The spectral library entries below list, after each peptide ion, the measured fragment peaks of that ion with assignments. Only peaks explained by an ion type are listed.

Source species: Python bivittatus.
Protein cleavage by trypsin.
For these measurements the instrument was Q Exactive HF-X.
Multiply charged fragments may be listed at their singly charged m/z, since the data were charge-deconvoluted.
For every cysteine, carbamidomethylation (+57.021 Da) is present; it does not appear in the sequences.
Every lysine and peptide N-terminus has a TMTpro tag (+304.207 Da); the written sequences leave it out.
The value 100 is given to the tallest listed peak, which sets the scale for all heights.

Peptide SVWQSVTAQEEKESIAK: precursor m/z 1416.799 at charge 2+
- 305.214 (33) <intact tag>
- 392.246 (71) <b(1)>
- 451.320 (98) <y(1)>
- 463.320 (21) <a(2)>
- 473.304 (14) <b(2)-H2O>
- 491.315 (100) <b(2)>
- 522.357 (92) <y(2)>
- 635.441 (26) <y(3)>
- 649.399 (21) <a(3)>
- 677.394 (69) <b(3)>
- 722.473 (65) <y(4)>
- 777.457 (14) <a(4)>
- 805.453 (96) <b(4)>
- 851.516 (36) <y(5)>
- 874.473 (25) <b(5)-H2O>
- 892.484 (76) <b(5)>
- 973.543 (42) <b(6)-H2O>
- 1074.589 (16) <b(7)-H2O>
- 1092.601 (64) <b(7)>
- 1145.627 (24) <b(8)-H2O>
- 1163.636 (34) <b(8)>
- 1283.818 (52) <y(6)>
- 1291.697 (37) <b(9)>
- 1412.861 (37) <y(7)>
- 1420.739 (29) <b(10)>
- 1541.903 (37) <y(8)>
- 1549.782 (19) <b(11)>
- 1651.937 (20) <y(9)-H2O>
- 1669.960 (38) <y(9)>
- 1740.998 (55) <y(10)>
- 1842.048 (62) <y(11)>
- 1941.118 (24) <y(12)>
- 2028.145 (57) <y(13)>
- 2111.125 (51) <b(13)>
- 2138.178 (11) <y(14)-H2O>
- 2156.210 (22) <y(14)>
- 2180.135 (19) <b(14)-H2O>
- 2293.230 (28) <b(15)-H2O>
Conf.: 99%

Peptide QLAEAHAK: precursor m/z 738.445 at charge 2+
- 110.072 (2) <immonium H>
- 305.214 (5) <intact tag>
- 405.278 (3) <a(1)>
- 433.273 (16) <b(1)>
- 451.320 (14) <y(1)>
- 518.362 (2) <a(2)>
- 522.357 (18) <y(2)>
- 546.357 (9) <b(2)>
- 617.394 (9) <b(3)>
- 659.416 (16) <y(3)>
- 718.442 (3) <a(4)>
- 729.442 (2) <parent-H2O^2>
- 729.933 (2) <parent-NH3^2>
- 730.454 (11) <y(4)>
- 746.437 (16) <b(4)>
- 789.478 (1) <a(5)>
- 817.474 (17) <b(5)>
- 841.488 (1) <y(5)-H2O>
- 859.496 (5) <y(5)>
- 926.538 (6) <a(6)>
- 930.532 (8) <y(6)>
- 954.532 (13) <b(6)>
- 1025.569 (7) <b(7)>
- 1043.620 (7) <y(7)>
- 1475.882 (100) <parent>
Conf.: 99%